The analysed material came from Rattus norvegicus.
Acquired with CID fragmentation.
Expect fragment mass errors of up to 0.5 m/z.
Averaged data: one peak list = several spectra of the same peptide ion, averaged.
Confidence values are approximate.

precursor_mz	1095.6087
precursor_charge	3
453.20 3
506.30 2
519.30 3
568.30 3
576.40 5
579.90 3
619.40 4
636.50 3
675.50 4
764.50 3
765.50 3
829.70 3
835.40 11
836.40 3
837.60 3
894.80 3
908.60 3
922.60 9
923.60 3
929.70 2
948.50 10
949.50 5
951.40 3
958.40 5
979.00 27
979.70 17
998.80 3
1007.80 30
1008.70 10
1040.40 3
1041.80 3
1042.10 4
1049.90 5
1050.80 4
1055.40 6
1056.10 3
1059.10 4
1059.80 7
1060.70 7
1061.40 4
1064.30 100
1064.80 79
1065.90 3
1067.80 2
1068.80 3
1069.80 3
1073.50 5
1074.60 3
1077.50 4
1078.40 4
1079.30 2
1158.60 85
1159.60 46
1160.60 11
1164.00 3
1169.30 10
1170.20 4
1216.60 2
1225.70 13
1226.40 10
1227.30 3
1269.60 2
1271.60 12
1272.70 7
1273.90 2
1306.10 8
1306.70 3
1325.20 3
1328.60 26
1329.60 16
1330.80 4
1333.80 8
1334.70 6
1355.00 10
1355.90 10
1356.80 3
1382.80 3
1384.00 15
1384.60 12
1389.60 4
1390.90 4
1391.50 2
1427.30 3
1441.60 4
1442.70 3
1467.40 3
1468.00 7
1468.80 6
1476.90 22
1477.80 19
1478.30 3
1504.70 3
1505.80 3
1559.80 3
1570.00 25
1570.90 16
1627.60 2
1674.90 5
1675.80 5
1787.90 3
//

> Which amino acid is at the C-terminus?
Lysine (K)

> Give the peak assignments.
  1064.30 b20^2
  1158.60 y10
  1159.60 y10+i
  1007.80 b19^2
  979.00 b18^2
  1328.60 y12
  1570.00 b29^2
  1476.90 b28^2
  1329.60 y12+i
  1384.00 b26^2
  1225.70 b23^2
  1271.60 y11
  835.40 y7
  1355.00 b25^2
  1169.30 b22^2
  948.50 y8
  922.60 b17^2
  1333.80 y24^2
  1272.70 y11+i
  949.50 y8+i
  1073.50 b10
  576.40 y5
  619.40 b6
  675.50 y6
  519.30 y4
  836.40 y7+i
  1074.60 b10+i
  1382.80 b13
  1427.30 b27^2
  506.30 b5

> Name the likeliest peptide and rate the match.
1) HVVAVLPEIDPVLFQGELGLPILC(+57.02)VGSVWK (very strong, 99%)

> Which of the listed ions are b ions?
b5, b6, b10, b13, b17, b18, b19, b20, b22, b23, b25, b26, b27, b28 and b29.

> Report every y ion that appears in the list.
y4, y5, y6, y7, y8, y10, y11, y12 and y24.

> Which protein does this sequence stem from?
N-acetyl-D-glucosamine kinase (Nagk, P81799), residues 245 to 274.